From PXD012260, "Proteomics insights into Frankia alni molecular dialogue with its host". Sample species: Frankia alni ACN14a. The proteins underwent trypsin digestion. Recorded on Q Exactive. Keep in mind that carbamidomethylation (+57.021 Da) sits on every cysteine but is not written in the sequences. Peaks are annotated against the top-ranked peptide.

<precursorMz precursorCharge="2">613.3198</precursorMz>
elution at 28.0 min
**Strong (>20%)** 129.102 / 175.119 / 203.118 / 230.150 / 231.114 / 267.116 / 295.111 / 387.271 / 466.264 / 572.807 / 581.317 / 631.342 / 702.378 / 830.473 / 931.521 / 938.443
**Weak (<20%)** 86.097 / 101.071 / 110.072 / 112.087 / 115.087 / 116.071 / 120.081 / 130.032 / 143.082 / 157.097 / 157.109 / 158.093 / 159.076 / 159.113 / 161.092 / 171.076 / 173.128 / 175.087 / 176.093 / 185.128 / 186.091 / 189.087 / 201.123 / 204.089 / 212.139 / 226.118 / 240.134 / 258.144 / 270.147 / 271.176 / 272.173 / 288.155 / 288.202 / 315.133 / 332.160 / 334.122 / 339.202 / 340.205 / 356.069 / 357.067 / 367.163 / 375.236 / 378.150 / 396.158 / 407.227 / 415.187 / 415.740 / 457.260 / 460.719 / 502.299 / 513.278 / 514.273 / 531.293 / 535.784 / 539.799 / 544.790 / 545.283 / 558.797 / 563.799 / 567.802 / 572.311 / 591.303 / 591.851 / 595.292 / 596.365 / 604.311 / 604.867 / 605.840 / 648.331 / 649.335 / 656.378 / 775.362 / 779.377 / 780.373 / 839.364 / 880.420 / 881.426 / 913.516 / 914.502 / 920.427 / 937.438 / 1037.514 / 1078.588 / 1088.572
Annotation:
- y1 +R, 175.12
- y2 +L, 288.20
- y3 +V, 387.27
- y4 +D, 502.30
- y5 +E, 631.34
- y6 +A, 702.38
- y7 +K, 830.47
- y7²⁺, 415.74
- y8 +T, 931.52
- y8²⁺, 466.26
- y9 +F, 1078.59
- y9²⁺, 539.80
- b2 +M(+15.99)F, 295.11
- b3 +T, 396.16
- b5 +KA, 595.29
- b7 +ED, 839.36
- y1-H2O, 157.11
- y1-NH3, 158.09
- y2-NH3, 271.18
- y7-NH3²⁺, 407.23
- y8-H2O, 913.52
- y8-NH3, 914.50
- y8-H2O²⁺, 457.26
- b2-CH4SO, 231.11
- b3-CH4SO, 332.16
- b3-H2O, 378.15
- b5-CH4SO, 531.29
- b7-CH4SO, 775.36
- b8-H2O, 920.43
- a2, 267.12
- prec-CH4SO²⁺, 581.32
- prec-H2O²⁺, 604.31
- TK-H2O internal, 212.14
- TK internal, 230.15
- Imm-L/I, 86.10
- Imm-R-NH3, 112.09
- Imm-F, 120.08
Top candidate: M(+15.99)FTKAEDVLR
Match confidence: good
Modifications: oxidation on M1; Formula: C53H88N14O17S; Theoretical neutral mass: 1224.6173 Da; Error: +6.3 ppm